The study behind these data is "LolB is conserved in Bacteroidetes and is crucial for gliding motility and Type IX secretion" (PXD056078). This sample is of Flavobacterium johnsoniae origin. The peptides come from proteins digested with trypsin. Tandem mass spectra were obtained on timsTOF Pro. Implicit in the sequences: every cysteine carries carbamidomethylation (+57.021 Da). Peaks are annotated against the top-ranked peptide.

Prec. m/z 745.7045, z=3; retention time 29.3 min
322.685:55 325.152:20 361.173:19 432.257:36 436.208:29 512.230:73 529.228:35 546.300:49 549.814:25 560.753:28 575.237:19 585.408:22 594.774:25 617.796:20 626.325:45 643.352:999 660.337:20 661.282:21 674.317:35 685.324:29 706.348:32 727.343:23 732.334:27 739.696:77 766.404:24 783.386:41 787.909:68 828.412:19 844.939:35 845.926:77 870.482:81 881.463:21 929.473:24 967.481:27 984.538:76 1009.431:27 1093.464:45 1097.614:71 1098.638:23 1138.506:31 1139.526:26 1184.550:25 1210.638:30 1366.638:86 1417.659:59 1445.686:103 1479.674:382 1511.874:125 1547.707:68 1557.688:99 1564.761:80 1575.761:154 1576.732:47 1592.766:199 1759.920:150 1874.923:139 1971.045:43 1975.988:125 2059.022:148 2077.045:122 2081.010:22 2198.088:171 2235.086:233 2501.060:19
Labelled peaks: 643.352 (y6+) | 1479.674 (b14+) | 1592.766 (b15+) | 1759.920 (y16+) | 2059.022 (y19-H2O+) | 1874.923 (y17+) | 1975.988 (y18+) | 2077.045 (y19+) | 870.482 (y8+) | 1564.761 (a15+) | 739.696 (parent-H2O+++) | 984.538 (y9+) | 1097.614 (y10+) | 787.909 (y14++) | 546.300 (y5+) | 626.325 (y6-NH3+) | 432.257 (y4+) | 674.317 (b13-H2O++) | 844.939 (y15++) | 529.228 (b6-H2O+) | 1138.506 (b11+) | 560.753 (b11-H2O++) | 967.481 (y9-NH3+) | 929.473 (y17-NH3++) | 661.282 (b7+) | 361.173 (b4+)
Rank 1: GTTTDANGKYELNNLPNGSLR - high
PTMs: none
Calculated monoisotopic mass: 2234.0927 Da
Explained intensity: 61%
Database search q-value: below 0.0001
Protein: Iron complex outermembrane recepter protein (SAMN05444388_101631, A0A1M5H058)
Location: 47-67
Observed mass: 2234.092 Da